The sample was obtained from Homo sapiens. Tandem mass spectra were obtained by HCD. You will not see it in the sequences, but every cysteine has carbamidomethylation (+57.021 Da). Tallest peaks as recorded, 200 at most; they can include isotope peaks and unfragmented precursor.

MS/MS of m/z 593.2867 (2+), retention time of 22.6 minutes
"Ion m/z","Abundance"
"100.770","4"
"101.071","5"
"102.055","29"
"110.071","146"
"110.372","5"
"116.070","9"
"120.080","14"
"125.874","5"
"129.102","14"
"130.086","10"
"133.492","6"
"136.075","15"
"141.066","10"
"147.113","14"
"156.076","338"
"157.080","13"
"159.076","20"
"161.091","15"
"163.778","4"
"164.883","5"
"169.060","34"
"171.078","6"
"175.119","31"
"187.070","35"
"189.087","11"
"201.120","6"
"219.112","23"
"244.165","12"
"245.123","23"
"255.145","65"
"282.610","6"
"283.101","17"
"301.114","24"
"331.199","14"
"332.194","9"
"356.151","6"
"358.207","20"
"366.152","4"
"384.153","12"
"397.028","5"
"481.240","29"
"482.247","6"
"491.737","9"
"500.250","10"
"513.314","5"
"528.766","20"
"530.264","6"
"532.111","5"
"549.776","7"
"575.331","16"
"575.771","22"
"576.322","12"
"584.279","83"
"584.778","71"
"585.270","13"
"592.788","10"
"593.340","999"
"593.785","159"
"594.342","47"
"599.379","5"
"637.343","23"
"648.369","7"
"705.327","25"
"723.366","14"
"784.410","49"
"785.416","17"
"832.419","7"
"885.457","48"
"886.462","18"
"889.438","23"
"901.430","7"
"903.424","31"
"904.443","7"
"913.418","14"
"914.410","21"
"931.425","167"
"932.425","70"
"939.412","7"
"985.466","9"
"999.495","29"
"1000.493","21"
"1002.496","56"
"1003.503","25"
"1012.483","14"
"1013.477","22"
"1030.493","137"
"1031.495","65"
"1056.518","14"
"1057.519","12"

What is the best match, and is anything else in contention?
(ac)-SGNTFRPEVH (confidence 99%)

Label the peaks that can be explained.
156.076  y1+ +H
255.145  y2+ +V
481.240  y4+ +PE
637.343  y5+ +R
784.410  y6+ +F
885.457  y7+ +T
999.495  y8+ +N
500.250  y8++
1056.518  y9+ +G
528.766  y9++
187.070  b2+ +(ac)-SG
301.114  b3+ +N
705.327  b6+ +TFR
931.425  b8+ +PE
1030.493  b9+ +V
491.737  y8-NH3++
169.060  b2-H2O+
283.101  b3-H2O+
384.153  b4-H2O+
913.418  b8-H2O+
1012.483  b9-H2O+
1013.477  b9-NH3+
102.055  a1+
159.076  a2+
903.424  a8+
1002.496  a9+
584.279  precursor-H2O++
110.071  immonium H
120.080  immonium F
157.080  y1+ 13C
482.247  y4+ 13C
584.778  precursor-H2O++ 13C
785.416  y6+ 13C
886.462  y7+ 13C
932.425  b8+ 13C
1000.493  y8+ 13C
1003.503  a9+ 13C
1031.495  b9+ 13C
1057.519  y9+ 13C

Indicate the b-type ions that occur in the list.
b2, b3, b6, b8 and b9.

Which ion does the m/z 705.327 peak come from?
The annotation at m/z 705.327 is b6+, which stands for the first 6 residues (SGNTFR), charge 1+.

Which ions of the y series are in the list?
y1, y2, y4, y5, y6, y7, y8 and y9.

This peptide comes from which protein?
Immunoglobulin alpha-2 heavy chain (P0DOX2), residues 324 to 333; number of other genes with the same peptide: 2.